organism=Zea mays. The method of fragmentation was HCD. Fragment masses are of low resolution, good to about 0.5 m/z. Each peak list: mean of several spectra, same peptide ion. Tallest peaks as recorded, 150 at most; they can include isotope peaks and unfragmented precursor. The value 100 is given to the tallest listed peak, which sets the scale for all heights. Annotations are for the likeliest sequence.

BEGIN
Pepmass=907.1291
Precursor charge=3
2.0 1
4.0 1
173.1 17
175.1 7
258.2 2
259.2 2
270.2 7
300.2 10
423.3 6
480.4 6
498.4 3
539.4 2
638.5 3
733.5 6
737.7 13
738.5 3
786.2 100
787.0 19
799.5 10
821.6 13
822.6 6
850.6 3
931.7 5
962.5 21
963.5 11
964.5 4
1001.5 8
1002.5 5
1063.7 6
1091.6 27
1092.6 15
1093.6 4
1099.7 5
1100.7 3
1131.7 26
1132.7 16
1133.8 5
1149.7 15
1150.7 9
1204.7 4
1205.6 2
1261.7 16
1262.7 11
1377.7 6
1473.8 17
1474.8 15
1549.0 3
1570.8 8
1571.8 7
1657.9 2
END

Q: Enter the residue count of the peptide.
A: Its length is 24 residues.

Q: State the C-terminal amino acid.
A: It is arginine (R).

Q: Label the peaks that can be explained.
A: 175.1 = y1 +R, 423.3 = y3 +FT, 799.5 = y6 +NDF, 962.5 = y7 +Y, 1091.6 = y8 +E, 1204.7 = y9 +I, 1261.7 = y10 +G, 1473.8 = y12 +PD, 737.7 = y12++, 1570.8 = y13 +P, 786.2 = y13++, 1657.9 = y14 +S, 300.2 = b3 +SLV, 821.6 = b8, 1149.7 = b11 +QLS, 259.2 = y2-NH3, 733.5 = b7-NH3, 931.7 = b9-H2O, 1131.7 = b11-H2O, 173.1 = a2, 822.6 = b8 isotope, 963.5 = y7 isotope, 1092.6 = y8 isotope, 1150.7 = b11 isotope, 1205.6 = y9 isotope, 1262.7 = y10 isotope, 1474.8 = y12 isotope, 1571.8 = y13 isotope

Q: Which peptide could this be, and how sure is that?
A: SLVVLTHAQLSPPDGIEYNDFFTR (prob. 99%)

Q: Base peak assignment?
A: What appears at m/z 786.2 is y13++, namely the last 13 residues (PPDGIEYNDFFTR), charge 2+.

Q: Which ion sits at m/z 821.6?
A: You are looking at b8 at m/z 821.6, which corresponds to the first 8 residues (SLVVLTHA), charge 1+.